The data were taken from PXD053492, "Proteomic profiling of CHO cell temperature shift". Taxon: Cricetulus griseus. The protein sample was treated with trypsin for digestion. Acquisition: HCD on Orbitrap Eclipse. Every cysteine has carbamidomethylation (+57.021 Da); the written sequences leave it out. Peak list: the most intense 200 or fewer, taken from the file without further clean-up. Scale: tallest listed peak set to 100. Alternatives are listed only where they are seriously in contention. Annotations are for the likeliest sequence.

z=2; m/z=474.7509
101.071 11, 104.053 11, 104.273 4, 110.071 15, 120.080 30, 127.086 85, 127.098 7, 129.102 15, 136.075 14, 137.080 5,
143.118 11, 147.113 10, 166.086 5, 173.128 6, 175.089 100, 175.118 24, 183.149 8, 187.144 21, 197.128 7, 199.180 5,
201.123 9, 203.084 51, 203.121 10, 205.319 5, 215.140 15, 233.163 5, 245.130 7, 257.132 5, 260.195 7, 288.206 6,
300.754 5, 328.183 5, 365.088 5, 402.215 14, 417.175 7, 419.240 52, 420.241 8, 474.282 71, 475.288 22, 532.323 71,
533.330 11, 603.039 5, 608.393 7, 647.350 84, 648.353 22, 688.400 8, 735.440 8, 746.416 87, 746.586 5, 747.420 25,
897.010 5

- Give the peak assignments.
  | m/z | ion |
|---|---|
| 175.118 | y1 +R |
| 419.240 | y3 +PF |
| 532.323 | y4 +I |
| 647.350 | y5 +D |
| 746.416 | y6 +V |
| 203.084 | b2 +AM |
| 417.175 | b4 +VD |
| 402.215 | y3-17 |
| 175.089 | a2 |
| 328.183 | int. VDI |
| 104.053 | immonium M |
| 120.080 | immonium F |
| 420.241 | y3 13C |
| 533.330 | y4 13C |
| 648.353 | y5 13C |
| 747.420 | y6 13C |

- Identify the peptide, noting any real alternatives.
  AMVDIPFR - 0.99